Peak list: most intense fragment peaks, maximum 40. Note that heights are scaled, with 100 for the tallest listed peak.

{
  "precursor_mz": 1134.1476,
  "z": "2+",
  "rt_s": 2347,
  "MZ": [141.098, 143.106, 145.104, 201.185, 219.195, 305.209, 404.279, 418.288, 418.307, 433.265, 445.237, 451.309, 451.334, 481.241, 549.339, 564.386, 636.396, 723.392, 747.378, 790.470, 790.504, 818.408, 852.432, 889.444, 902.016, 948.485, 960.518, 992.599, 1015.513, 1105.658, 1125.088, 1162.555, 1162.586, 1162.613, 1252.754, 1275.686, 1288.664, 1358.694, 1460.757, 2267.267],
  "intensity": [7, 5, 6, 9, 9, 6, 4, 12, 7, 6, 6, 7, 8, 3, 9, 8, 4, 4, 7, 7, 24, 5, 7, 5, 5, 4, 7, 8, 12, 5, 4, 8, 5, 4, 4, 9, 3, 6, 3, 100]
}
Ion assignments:
- 451.309: y1
- 549.339: b2
- 723.392: b4
- 790.504: y4
- 852.432: b5
- 992.599: y6
- 1015.513: b6
- 1105.658: y7
- 1162.586: b7
- 1252.754: y8
- 1358.694: b9-H2O
- 2267.267: precursor
Top hit: [iTRAQ8plex]-IMSSEYFITTPEIK[iTRAQ8plex] (confidence 99%)
Mods: an iTRAQ 8-plex tag on the N-terminus and an iTRAQ 8-plex tag on K14
Formula: C90[13C]14H167N21[15N]2O30S
Theoretical neutral mass: 2266.2380 Da
Share of listed intensity explained: 53%
Backbone bonds with an ion: 8 of 13
Measured neutral mass: 2266.281 Da

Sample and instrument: The sample originates from Arachis hypogaea. Conditions of this sample: run type: fraction series; material: shell; extract: high-pH reversed-phase peptide fraction; itraq channels: mixed treatment conditions. The protease used was trypsin. Analysis was carried out on TripleTOF 5600.